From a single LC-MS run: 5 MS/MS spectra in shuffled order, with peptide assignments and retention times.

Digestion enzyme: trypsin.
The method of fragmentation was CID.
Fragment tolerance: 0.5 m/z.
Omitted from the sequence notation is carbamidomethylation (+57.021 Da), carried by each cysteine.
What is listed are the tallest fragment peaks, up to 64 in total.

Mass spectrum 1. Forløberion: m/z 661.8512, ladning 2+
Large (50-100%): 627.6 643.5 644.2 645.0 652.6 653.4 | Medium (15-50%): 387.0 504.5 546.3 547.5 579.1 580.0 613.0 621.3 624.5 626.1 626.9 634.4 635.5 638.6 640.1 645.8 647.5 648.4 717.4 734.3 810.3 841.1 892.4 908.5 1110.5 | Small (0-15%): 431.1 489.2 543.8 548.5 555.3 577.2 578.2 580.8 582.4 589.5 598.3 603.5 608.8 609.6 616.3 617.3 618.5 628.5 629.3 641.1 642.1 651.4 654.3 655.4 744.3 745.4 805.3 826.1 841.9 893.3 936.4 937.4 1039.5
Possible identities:
* LVAFSASTGEAAAK | 0.99
Annotated peaks: b4 431.1, y5 489.2, y6 546.3, y7 647.5, precursor-H2O++ 652.6, y8 734.3, y9 805.3, y10 892.4, y10 13C 893.3, y11 1039.5, y12 1110.5
RT (min): 39.0

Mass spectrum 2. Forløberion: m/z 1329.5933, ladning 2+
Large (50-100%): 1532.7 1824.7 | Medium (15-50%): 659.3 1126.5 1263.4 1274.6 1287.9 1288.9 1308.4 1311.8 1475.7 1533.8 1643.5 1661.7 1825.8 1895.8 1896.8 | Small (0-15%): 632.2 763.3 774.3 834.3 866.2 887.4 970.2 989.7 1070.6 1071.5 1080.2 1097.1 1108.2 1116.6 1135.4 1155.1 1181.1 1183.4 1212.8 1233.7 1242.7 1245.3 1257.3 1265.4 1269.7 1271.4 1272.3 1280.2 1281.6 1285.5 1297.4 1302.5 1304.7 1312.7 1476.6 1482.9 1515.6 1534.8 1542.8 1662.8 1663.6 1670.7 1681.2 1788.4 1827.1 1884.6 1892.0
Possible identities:
* LEEDYIAYEGPDFNDLDENLQR | 0.99
Annotated peaks: b5-H2O 632.2, y5 659.3, b6 763.3, y6 774.3, b7 834.3, y7 887.4, b9 1126.5, b10 1183.4, y10 1263.4, y12 1475.7, y12 13C 1476.6, y13-NH3 1515.6, y13 1532.7, y13 13C 1533.8, y14 1661.7, y14 13C 1662.8, y15 1824.7, y15 13C 1825.8, y16 1895.8, y16 13C 1896.8
RT (min): 76.0

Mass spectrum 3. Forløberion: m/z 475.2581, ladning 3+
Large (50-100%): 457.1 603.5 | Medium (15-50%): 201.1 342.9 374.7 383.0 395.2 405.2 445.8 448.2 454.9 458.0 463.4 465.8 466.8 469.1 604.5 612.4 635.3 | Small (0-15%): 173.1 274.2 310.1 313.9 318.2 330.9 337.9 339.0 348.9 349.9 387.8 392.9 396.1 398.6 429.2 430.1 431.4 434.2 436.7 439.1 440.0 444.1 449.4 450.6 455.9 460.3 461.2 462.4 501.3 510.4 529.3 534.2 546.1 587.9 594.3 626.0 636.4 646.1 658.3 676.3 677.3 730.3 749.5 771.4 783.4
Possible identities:
* SINTLFLTEMVR | 0.99
Annotated peaks: a2 173.1, b2 201.1, y2 274.2, y5++ 318.2, b6++ 339.0, y6++ 374.7, b7++ 395.2, y3 405.2, b8-H2O++ 436.7, b8++ 445.8, y7++ 448.2, a5 or b9-H2O++ 501.3, b9++ 510.4, b5 529.3, y4 534.2, y10-H2O++ 603.5, y10++ 612.4, y5 635.3, y5 13C 636.4, b6-H2O 658.3, b6 676.3, b6 13C 677.3, b7-H2O 771.4
RT (min): 73.2

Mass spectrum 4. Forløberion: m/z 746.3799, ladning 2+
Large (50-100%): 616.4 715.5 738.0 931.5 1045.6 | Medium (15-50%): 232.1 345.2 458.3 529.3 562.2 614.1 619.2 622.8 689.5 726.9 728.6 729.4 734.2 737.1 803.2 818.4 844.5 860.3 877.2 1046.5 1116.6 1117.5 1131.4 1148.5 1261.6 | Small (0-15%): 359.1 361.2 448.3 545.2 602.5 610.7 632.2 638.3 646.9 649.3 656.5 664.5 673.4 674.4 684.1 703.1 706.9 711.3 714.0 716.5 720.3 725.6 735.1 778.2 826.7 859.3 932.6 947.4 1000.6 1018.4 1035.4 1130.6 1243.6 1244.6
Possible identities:
* DTSAADLESGALTLK | 0.98
Annotated peaks: y7++ 345.2, y3 361.2, y5 545.2, y6 602.5, y13++ 638.3, b7 674.4, y7 689.5, precursor-H2O++ 737.1, b8 803.2, y8 818.4, y9 931.5, y9 13C 932.6, b10 947.4, b11 1018.4, y10 1046.5, b12 1131.4
RT (min): 57.9

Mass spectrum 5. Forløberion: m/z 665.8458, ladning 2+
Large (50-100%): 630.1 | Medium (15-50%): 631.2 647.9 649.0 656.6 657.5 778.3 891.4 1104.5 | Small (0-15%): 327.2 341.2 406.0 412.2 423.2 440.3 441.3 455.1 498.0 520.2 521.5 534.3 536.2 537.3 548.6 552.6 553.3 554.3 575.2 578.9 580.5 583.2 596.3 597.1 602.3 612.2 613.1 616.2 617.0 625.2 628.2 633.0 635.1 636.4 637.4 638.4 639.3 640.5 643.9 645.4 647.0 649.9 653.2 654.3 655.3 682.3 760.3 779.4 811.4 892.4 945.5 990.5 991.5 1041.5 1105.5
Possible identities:
* LINVIEENDGSK | 0.99
Annotated peaks: b3 341.2, a4 412.2, b4-NH3 423.2, b4 440.3, b4 13C 441.3, y5 520.2, b5-NH3 536.2, b5 553.3, b5 13C 554.3, precursor-H2O++ 656.6, b6 682.3, y7-H2O 760.3, y7 778.3, y7 13C 779.4, b7 811.4, y8 891.4, y8 13C 892.4, y9 990.5, y9 13C 991.5, y10 1104.5, y10 13C 1105.5
RT (min): 42.0